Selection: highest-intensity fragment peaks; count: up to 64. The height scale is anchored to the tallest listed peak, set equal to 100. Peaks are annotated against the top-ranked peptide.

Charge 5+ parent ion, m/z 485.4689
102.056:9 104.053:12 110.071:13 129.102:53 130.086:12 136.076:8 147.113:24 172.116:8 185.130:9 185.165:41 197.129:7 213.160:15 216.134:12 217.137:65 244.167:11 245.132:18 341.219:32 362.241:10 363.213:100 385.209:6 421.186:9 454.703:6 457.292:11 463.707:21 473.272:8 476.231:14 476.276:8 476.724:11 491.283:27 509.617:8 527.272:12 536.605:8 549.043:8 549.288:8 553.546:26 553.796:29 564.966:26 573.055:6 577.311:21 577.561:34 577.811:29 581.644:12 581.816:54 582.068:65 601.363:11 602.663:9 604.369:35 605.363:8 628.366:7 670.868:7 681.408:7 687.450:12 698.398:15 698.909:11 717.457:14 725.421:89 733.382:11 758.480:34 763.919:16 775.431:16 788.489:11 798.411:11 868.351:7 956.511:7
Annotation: y1 at 147.113, y3 at 362.241, y4 at 491.283, y5 at 604.369, y6 at 717.457, y7 at 788.489, y11^2 at 601.363, y13^2 at 698.398, y14^2 at 763.919, y14^3 at 509.617, y16^3 at 581.644, y21^3 at 775.431, b2 at 213.160, b6 at 681.408, y1-H2O at 129.102, y1-NH3 at 130.086, y4-H2O at 473.272, a2 at 185.165, immonium E at 102.056, immonium M at 104.053, immonium H at 110.071
Candidate sequences:
1. VLRPSQSEMGHVDKAALLESKK, firm, 99%
Modifications: none
Molecular formula: C104H179N31O33S
Monoisotopic mass: 2422.3002 Da
Precursor mass error: +3.3 ppm
Share of listed intensity explained: 29%
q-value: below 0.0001
Protein's organism: Methanococcus maripaludis
Residues the ladder does not order: R3-Q6, S7-E8, G10-H11, V12-A15, S20-K21

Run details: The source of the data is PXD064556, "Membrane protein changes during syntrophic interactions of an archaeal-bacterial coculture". The study's record names Nitratidesulfovibrio vulgaris str. Hildenborough and Methanococcus maripaludis S2. Conditions of this sample: treatment: monoculture; material: whole cells; medium: CCMA medium, anaerobic, 37 °C; time: stationary phase. Proteins were proteolysed with trypsin. Acquired on Orbitrap Exploris 480 with HCD.